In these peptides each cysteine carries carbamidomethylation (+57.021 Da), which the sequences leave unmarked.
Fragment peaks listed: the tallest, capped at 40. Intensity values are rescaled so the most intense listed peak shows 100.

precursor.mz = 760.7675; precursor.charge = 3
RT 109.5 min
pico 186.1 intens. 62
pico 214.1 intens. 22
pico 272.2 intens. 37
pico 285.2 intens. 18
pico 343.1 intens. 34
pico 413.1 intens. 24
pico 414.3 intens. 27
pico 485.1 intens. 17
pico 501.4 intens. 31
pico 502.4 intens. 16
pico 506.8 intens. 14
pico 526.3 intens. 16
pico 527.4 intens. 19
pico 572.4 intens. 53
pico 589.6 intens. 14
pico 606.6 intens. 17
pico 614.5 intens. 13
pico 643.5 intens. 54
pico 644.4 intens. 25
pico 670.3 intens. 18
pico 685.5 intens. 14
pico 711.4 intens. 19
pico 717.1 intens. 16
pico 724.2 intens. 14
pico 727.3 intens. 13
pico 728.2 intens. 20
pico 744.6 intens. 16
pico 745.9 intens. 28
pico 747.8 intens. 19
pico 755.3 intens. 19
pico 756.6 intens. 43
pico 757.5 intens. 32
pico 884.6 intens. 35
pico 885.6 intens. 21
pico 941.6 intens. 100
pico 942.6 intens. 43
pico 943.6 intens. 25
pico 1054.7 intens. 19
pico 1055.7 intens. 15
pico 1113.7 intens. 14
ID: NVAGALFAGAALGLIGGAIAASAAPR
Confidence in the match: 99%
Monoisotopic mass: 2279.2750 Da | Intensity explained: 68% | Bonds covered: 16 of 25 | Neutral mass: 2279.281 Da | Order not fixed by the main ion series: N1-V2, G4-A5, F7-A8, G9-G13, G17-A18, P25-R26
Ions assigned: [(186.1, "a2"), (214.1, "b2"), (272.2, "y2"), (285.2, "b3"), (343.1, "y3"), (413.1, "b5"), (414.3, "y4"), (501.4, "y5"), (526.3, "b6"), (572.4, "y6"), (643.5, "y7"), (644.4, "y7 iso1"), (727.3, "b17^2 or b8-NH3"), (744.6, "b8"), (756.6, "y8"), (884.6, "y10"), (885.6, "y10 iso1"), (941.6, "y11"), (942.6, "y11 iso1"), (1054.7, "y12"), (1055.7, "y12 iso1"), (1113.7, "b13")]

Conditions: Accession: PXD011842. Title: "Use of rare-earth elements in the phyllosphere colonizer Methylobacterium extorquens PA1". Source species: Methylorubrum extorquens PA1. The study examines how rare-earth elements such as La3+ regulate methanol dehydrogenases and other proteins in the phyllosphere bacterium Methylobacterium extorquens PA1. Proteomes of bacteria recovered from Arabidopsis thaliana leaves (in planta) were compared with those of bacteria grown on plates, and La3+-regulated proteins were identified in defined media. The sample: strain: PA1; material: bacterial cells; setting: in planta (Arabidopsis thaliana phyllosphere). The protein sample was treated with trypsin for digestion. Mass spectrometer: Orbitrap Fusion. Fragmentation method: HCD. MS2 resolution: low (0.5 m/z tolerance).